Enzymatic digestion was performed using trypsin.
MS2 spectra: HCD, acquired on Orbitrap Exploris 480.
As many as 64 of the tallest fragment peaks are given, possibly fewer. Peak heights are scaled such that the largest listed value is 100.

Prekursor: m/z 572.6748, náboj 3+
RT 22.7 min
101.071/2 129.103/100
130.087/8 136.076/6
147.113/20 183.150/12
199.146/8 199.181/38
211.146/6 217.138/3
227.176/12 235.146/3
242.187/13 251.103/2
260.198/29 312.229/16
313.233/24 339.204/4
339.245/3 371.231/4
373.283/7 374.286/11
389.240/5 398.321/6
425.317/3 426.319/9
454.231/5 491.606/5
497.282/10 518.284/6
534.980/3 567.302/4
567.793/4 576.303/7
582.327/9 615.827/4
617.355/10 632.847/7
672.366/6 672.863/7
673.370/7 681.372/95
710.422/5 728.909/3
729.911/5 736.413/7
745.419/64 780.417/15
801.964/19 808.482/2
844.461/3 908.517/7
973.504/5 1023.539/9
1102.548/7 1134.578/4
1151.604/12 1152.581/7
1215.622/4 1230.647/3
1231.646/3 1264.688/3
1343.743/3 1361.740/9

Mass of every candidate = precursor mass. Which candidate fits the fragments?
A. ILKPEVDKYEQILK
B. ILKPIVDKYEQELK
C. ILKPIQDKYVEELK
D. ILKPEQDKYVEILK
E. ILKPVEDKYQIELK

C

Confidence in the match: 99%
Fragment annotation: 129.103 [y1-H2O+] | 681.372 [y11++] | 745.419 [y12++] | 199.181 [a2+] | 260.198 [y2+] | 147.113 [y1+] | 801.964 [y13++] | 780.417 [y6+] | 242.187 [y2-H2O+] | 183.150 [int PI-CO] | 227.176 [b2+] | 1151.604 [y9+] | 617.355 [y5+] | 497.282 [y12+++] | 1023.539 [y8+] | 1361.740 [y11+] | 582.327 [int PIQDK] | 130.087 [y1-NH3+] | 908.517 [y7+] | 673.370 [y11-NH3++ iso1] | 736.413 [y12-H2O++] | 632.847 [y10++] | 576.303 [y9++] | 672.863 [y11-NH3++] | 136.076 [imm. Y] | 211.146 [int PI] | 518.284 [y4+] | 672.366 [y11-H2O++] | 454.231 [int PIQD] | 389.240 [y3+] | 567.793 [y9-NH3++] | 339.204 [int PIQ] | 567.302 [y9-H2O++] | 371.231 [y3-H2O+] | 1134.578 [y9-NH3+] | 534.980 [y13+++] | 728.909 [b12++] | 1264.688 [y10+] | 101.071 [imm. Q]